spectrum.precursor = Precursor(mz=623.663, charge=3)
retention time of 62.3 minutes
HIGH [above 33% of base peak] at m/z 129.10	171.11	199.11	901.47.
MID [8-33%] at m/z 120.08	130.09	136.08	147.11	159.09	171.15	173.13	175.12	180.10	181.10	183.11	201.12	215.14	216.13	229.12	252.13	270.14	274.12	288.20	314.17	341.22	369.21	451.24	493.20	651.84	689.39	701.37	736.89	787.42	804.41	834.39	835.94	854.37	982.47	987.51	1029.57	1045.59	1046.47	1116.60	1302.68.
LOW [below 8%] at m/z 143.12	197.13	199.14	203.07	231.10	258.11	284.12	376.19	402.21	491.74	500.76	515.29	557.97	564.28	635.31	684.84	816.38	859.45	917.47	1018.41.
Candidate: PTPTAVWSKPDSNLSIR
Match confidence: high
Lower-ranked matches: none found
Elemental formula: C83H133N23O26 | Theoretical neutral mass: 1867.9792 Da | Matched intensity: 58% | Backbone bonds with an ion: 11 of 16 | Source protein: Titin (Ttn, A2ASS6) | Position in protein: 30174-30190 | Neutral mass: 1867.967 Da | Residues whose order the peaks leave open: P1-T2, P10-D11, S12-S15
Peak labels:
| m/z | ion |
|---|---|
| 901.47 | y8 |
| 171.11 | a2 |
| 199.11 | b2 |
| 201.12 | int LS |
| 1116.60 | y10 |
| 175.12 | y1 |
| 1302.68 | y11 |
| 270.14 | int PTA |
| 159.09 | Imm-W |
| 835.94 | y15 2+ |
| 689.39 | y6 |
| 252.13 | int PTA-H2O |
| 369.21 | int PTAV |
| 181.10 | b2-H2O |
| 216.13 | int SK |
| 787.42 | y14 2+ |
| 173.13 | int LS-CO |
| 651.84 | y11 2+ |
| 736.89 | y13 2+ |
| 1029.57 | y9 |
| 701.37 | y12 2+ |
| 274.12 | int WS |
| 288.20 | y2 |
| 183.11 | int LS-H2O |
| 451.24 | y8 2+ |
| 515.29 | y9 2+ |
| 203.07 | int DS |
| 402.21 | int WSK |

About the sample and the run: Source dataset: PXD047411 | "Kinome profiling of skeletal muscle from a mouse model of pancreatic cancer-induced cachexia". The analysed material came from Mus musculus. Experimental condition: strain: C57BL/6J; material: quadriceps muscle; extract: multiplexed kinase inhibitor bead enrichment. The enzyme used for digestion was trypsin. Mass spectrometer: Q Exactive HF. Fragmentation method: HCD.